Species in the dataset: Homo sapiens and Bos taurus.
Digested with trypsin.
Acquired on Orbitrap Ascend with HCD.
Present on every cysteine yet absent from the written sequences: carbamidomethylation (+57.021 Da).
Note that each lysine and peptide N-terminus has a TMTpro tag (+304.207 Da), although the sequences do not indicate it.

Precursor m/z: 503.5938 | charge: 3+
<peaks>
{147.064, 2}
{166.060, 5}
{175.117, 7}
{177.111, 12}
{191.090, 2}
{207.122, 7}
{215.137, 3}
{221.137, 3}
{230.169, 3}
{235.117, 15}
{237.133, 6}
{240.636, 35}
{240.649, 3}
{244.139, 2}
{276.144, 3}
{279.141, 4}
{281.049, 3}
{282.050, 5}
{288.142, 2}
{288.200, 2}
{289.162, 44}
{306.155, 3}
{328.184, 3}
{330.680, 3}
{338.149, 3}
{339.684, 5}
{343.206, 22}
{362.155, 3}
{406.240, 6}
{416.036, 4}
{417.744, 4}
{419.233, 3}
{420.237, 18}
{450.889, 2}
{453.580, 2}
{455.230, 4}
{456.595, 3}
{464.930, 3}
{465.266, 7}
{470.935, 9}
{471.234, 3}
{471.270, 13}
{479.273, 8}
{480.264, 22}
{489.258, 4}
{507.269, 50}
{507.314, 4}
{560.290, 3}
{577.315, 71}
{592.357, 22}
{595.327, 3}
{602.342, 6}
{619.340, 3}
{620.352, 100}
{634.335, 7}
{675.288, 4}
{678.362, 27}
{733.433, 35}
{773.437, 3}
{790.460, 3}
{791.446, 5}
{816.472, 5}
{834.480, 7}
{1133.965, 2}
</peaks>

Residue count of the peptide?
10 residues.

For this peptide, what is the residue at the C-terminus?
R, arginine.

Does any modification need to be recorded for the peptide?
Yes, this peptide has phosphorylation on S9.

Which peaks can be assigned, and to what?
- 175.12: y1 +R
- 675.29: y5
- 338.15: y5^2+
- 420.24: b1 +D
- 507.27: b2 +S
- 620.35: b3 +L
- 733.43: b4 +I
- 834.48: b5 +T
- 244.14: y2-H3PO4
- 343.21: y3-H3PO4
- 480.26: y4-H3PO4
- 240.64: y4-H3PO4^2+
- 577.32: y5-H3PO4
- 289.16: y5-H3PO4^2+
- 678.36: y6-H3PO4
- 339.68: y6-H3PO4^2+
- 791.45: y7-H3PO4
- 489.26: b2-H2O
- 602.34: b3-H2O
- 816.47: b5-H2O
- 479.27: a2
- 592.36: a3
- 470.94: parent-H3PO4^3+
- 207.12: internal PH-CO
- 215.14: internal IT
- 235.12: internal PH
- 237.13: internal HV
- 471.27: parent-H3PO4^3+ 13C

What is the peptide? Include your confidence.
DSLITPHVS(ph)R
Estimated confidence: secure, 99%

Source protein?
RANBP2-like and GRIP domain-containing protein 1 (RGPD1, P0DJD0, Homo sapiens), residues 1455 to 1464 (other genes whose proteins hold it: 6).

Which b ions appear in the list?
b1, b2, b3, b4 and b5.

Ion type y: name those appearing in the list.
y1 and y5.

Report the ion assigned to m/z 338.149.
At m/z 338.149: y5^2+, corresponding to the last 5 residues (PHVSR), charge 2+.